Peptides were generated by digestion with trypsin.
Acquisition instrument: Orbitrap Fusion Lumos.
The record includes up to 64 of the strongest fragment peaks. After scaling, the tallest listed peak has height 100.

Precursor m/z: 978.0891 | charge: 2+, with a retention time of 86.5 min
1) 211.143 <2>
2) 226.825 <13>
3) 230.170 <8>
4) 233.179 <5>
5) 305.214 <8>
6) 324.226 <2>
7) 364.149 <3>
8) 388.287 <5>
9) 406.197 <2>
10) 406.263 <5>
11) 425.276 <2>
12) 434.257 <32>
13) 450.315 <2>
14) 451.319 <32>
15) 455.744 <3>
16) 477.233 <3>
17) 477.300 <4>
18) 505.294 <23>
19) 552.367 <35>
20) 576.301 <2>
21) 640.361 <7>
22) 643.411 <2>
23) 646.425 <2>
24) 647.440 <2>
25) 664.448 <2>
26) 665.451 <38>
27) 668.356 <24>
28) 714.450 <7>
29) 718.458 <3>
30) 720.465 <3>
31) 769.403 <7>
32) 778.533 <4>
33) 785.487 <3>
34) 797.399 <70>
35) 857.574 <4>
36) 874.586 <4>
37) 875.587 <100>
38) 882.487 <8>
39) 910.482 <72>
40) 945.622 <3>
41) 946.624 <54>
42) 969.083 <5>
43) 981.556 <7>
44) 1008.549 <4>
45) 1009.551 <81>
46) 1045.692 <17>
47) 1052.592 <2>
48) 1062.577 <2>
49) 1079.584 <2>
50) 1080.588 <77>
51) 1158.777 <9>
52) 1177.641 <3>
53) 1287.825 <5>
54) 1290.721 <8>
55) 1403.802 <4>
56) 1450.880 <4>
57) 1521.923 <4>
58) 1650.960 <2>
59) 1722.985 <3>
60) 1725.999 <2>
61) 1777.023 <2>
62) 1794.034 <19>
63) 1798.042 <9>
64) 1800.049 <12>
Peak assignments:
* 451.319 = y1 +K[+304.2071]
* 552.367 = y2 +T
* 665.451 = y3 +L
* 778.533 = y4 +I
* 875.587 = y5 +P
* 946.624 = y6 +A
* 1045.692 = y7 +V
* 1158.777 = y8 +L
* 1287.825 = y9 +E
* 1450.880 = y10 +Y
* 1521.923 = y11 +A
* 434.257 = b1 +[+304.2071]-E
* 505.294 = b2 +A
* 668.356 = b3 +Y
* 797.399 = b4 +E
* 910.482 = b5 +L
* 1009.551 = b6 +V
* 1080.588 = b7 +A
* 1177.641 = b8 +P
* 1290.721 = b9 +I
* 1403.802 = b10 +L
* 647.440 = y3-H2O
* 857.574 = y5-H2O
* 1062.577 = b7-H2O
* 406.263 = a1
* 477.300 = a2
* 640.361 = a3
* 769.403 = a4
* 882.487 = a5
* 981.556 = a6
* 1052.592 = a7
* 969.083 = parent-H2O^2
* 211.143 = internal PI
* 324.226 = internal PIL
* 364.149 = internal AYE
* 406.197 = internal YEL
* 425.276 = internal PILT
* 477.233 = internal AYEL
* 305.214 = whole tag
Rank 1: [+304.2071]-EAYELVAPILTK[+304.2071], probability 99%
Chemical formula: C79[13C]14H153N15[15N]4O25; Monoisotopic mass: 1954.1636 Da; Precursor mass error: +0.0 ppm; Intensity explained: 86%; Bonds covered: 11 of 11; Order not shown by the fragments: none